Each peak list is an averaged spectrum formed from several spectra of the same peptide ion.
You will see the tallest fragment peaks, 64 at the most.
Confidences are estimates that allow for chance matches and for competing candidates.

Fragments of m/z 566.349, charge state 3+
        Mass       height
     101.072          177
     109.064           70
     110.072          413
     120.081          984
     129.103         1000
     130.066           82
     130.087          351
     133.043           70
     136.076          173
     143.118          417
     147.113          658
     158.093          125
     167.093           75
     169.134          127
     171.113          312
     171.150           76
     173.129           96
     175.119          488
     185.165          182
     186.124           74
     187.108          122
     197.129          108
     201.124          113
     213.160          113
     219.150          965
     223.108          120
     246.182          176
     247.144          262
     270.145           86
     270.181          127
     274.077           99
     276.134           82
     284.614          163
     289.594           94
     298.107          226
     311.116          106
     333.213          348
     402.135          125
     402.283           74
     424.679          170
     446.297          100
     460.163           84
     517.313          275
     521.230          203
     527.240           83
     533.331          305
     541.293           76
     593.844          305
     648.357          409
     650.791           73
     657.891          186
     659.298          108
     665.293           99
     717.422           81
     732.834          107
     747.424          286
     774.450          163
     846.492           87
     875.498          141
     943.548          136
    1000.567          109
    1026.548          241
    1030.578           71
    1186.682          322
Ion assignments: y1+ +R (175.12); y3+ +KV (402.28); y4+ +D (517.31); y6+ +SL (717.42); y7+ +G (774.45); y8+ +T (875.50); y11+ +PTL (1186.68); y11++ (593.84); y12++ +K (657.89); b2+ +AV (171.11); b3+ +V (270.18); y1-NH3+ (158.09); a2+ (143.12)
Candidate: AVVIKPTLTGSLDKVR
Estimated probability: 0.99
Modifications: none
Stretches of unproven order: A1-V2, P6-L8, S11-L12, K14-V15

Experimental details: The sample was prepared from Escherichia coli. MS2 fragmentation method: HCD.